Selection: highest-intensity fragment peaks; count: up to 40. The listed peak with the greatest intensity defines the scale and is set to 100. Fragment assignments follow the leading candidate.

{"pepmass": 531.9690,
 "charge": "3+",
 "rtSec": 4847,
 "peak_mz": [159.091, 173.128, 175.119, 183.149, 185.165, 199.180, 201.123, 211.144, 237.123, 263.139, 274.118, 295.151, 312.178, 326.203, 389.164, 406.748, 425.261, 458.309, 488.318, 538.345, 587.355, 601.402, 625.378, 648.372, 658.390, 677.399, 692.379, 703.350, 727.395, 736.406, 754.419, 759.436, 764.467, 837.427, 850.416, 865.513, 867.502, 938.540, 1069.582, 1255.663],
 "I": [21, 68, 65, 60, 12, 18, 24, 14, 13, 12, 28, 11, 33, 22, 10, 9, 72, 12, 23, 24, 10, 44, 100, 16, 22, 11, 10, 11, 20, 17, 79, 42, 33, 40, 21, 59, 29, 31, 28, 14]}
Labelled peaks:
175.12 → y1 +R
312.18 → y2 +H
425.26 → y3 +L
538.35 → y4 +I
625.38 → y5 +S
754.42 → y6 +E
867.50 → y7 +L
938.54 → y8 +A
1069.58 → y9 +M
1255.66 → y10 +W
692.38 → y11(2+) +K
211.14 → b2 +PI
727.40 → b6
295.15 → y2-NH3
736.41 → y6-H2O
183.15 → a2
173.13 → SI-CO internal
201.12 → SI internal
389.16 → WMA internal
159.09 → Imm-W
Peptide: PIKWMALESILHR
Confidence in the match: near certain, 99%
Competing matches: none in contention
Precursor error: -0.6 ppm | Share of listed intensity explained: 61% | Source protein: Epidermal growth factor receptor (EGFR, P00533) | Location: 877-889 | Taxon: Homo sapiens | Observed mass: 1592.885 Da

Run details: Derived from Homo sapiens. Experimental condition: material: cells; genotype: wild type EGFR; extract: EGFR immunoprecipitate; method: AP-MS, Q Exactive. Fragmentation used: HCD.